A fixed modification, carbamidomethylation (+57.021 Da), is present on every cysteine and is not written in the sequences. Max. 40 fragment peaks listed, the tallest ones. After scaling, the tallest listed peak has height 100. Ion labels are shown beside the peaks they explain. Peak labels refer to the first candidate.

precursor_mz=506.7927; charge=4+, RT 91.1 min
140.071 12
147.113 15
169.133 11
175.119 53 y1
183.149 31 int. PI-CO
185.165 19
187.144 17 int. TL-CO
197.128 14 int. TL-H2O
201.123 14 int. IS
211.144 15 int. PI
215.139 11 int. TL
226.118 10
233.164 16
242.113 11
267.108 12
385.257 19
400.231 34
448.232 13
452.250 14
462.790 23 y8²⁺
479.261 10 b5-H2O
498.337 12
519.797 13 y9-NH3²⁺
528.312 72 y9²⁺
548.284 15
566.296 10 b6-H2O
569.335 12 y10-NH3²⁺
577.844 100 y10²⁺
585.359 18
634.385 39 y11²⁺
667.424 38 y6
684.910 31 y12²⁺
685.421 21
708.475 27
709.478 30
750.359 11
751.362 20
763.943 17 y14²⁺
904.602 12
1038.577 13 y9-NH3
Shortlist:
1. QTGPISATLVMTRPIKGPR as its M+1 isotope	90%
Modifications: none | Theoretical neutral mass: 2022.1408 Da | Share of listed intensity explained: 60% | Cleavages seen: 8 of 18 | Protein: Fibulin-5 (FBLN5, Q9UBX5) | Residues: 396-414 | Stretches of unproven order: Q1-I5, S6-A7, T12-R13, P14-P18

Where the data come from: This one is from Homo sapiens. The sample: material: colon mucosa biopsy; clinical group: rheumatoid arthritis, gastrointestinal healthy; method: label-free LC-MS/MS, Q Exactive Plus, positive DDA. Cleavage enzyme: trypsin. Fragmentation used: HCD.